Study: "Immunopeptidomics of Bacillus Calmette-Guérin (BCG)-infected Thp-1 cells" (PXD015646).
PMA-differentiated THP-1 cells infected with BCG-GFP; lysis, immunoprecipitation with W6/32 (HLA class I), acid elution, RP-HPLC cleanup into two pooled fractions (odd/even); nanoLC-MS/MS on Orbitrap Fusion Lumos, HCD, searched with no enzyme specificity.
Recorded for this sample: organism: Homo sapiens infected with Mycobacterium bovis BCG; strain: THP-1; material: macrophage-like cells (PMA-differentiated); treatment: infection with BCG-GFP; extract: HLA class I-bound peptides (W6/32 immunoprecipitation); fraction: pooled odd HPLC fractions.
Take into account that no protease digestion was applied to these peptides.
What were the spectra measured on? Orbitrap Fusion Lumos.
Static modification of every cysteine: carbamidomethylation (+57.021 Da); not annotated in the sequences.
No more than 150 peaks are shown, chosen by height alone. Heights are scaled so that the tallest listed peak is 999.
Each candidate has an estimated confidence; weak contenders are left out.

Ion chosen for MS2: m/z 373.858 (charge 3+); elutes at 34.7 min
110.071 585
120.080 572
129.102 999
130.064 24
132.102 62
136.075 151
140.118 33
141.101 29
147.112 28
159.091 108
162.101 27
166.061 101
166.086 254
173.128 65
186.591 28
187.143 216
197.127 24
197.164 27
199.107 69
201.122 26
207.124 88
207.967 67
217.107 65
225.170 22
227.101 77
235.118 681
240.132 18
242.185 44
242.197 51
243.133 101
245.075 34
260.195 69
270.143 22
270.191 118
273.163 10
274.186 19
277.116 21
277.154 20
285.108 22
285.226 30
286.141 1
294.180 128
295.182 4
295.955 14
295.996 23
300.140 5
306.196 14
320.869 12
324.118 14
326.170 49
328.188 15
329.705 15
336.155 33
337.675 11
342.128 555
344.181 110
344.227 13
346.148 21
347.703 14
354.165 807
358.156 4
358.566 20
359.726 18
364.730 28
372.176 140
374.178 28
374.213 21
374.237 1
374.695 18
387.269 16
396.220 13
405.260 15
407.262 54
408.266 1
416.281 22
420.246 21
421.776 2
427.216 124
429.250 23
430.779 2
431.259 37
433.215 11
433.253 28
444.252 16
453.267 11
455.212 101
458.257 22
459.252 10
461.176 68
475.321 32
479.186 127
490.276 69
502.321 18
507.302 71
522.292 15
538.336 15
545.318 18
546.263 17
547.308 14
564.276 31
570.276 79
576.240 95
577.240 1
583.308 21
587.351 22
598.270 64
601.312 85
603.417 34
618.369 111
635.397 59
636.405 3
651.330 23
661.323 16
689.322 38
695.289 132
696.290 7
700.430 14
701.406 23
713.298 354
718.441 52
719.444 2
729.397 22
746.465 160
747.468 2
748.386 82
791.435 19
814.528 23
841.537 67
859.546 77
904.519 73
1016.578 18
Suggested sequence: HPHPEDIKF (secure)
Modified residues: none
Backbone bonds with an ion: 7 of 8
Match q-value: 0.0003
Protein: Caspase recruitment domain-containing protein 8 (CARD8, Q9Y2G2)
Residues: 324-332
Precursor neutral mass: 1118.552 Da
Stretches of unproven order: H1-P2
Fragment matches: 110.071 is Imm-H, 120.080 is Imm-F, 166.086 is y1, 186.591 is b3(2+), 199.107 is int(PE-CO), 207.124 is a2, 217.107 is b2-H2O, 227.101 is int(PE), 235.118 is b2, 242.185 is int(IK), 245.075 is int(ED), 277.154 is y2-NH3, 294.180 is y2, 295.182 is y2+i, 324.118 is int(PED-H2O), 326.170 is y5(2+), 342.128 is int(PED), 344.181 is a3, 354.165 is b3-H2O, 372.176 is b3, 407.262 is y3, 408.266 is y3+i, 455.212 is int(PEDI), 479.186 is int(HPED), 522.292 is y4, 570.276 is a5, 576.240 is int(PHPED), 577.240 is int(PHPED)+i, 583.308 is int(PEDIK), 598.270 is b5, 651.330 is y5, 689.322 is int(PHPEDI), 695.289 is b6-H2O, 696.290 is b6-H2O+i, 713.298 is b6, 748.386 is y6